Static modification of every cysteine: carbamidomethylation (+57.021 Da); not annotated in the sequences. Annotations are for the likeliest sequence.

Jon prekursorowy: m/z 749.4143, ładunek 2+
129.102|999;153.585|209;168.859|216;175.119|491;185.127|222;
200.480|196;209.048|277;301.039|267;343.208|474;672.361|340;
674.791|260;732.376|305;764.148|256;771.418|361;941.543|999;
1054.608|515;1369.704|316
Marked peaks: 175.119 [y1+ +R] | 343.208 [y3+ +PA] | 672.361 [y6+ +LSE] | 941.543 [y9+ +GLV] | 1054.608 [y10+ +L]
Possible sequences:
#1 KADELGLVLSEPAR (good)
Modified residues: none
Formula: C65H112N18O22
Monoisotopic mass: 1496.8199 Da
Precursor mass error: -3.9 ppm
Explained intensity: 42%
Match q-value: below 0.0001

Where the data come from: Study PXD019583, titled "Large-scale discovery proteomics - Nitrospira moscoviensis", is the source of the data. In terms of species, the sample is from Nitrospira moscoviensis. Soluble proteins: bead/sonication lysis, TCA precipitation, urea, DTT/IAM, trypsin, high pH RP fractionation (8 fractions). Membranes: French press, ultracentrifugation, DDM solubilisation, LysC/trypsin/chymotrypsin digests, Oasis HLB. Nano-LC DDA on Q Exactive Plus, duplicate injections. Sample details: run type: fraction series; strain: M-1; genome: NZ_CP011801.1; material: cells; medium: NOB mineral salts medium with nitrite; setting: membrane bioreactor, steady state; extract: soluble protein fraction, high pH reversed-phase fractionated; fraction: high pH fraction 8. Digestion: trypsin.